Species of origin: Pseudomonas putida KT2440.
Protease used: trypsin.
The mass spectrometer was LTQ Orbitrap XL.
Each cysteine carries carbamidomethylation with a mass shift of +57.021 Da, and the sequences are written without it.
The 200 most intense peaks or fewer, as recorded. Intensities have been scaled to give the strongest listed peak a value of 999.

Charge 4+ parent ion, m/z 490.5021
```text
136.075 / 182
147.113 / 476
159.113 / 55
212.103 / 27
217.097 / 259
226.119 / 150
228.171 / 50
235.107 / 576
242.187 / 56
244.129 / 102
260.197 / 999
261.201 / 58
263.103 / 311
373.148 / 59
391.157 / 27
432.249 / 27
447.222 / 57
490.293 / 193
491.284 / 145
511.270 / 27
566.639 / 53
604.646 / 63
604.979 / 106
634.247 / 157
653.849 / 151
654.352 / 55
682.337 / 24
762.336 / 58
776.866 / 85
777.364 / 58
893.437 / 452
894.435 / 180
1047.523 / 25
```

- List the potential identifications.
  FDFDKSVVKPNSYGDIK
How sure: 99%

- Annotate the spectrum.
  147.113 is y1, 260.197 is y2, 432.249 is y4, 682.337 is y6, 893.437 is y8, 447.222 is y8 2+, 511.270 is y9 2+, 653.849 is y12 2+, 604.646 is y16 3+, 263.103 is b2, 242.187 is y2-H2O, 235.107 is a2, 212.103 is internal-PN, 228.171 is internal-VK, 244.129 is internal-DK, 634.247 is internal-PNSYGD, 136.075 is immonium Y, 261.201 is y2 M+1, 604.979 is y16 3+ M+1, 654.352 is y12 2+ M+1, 894.435 is y8 M+1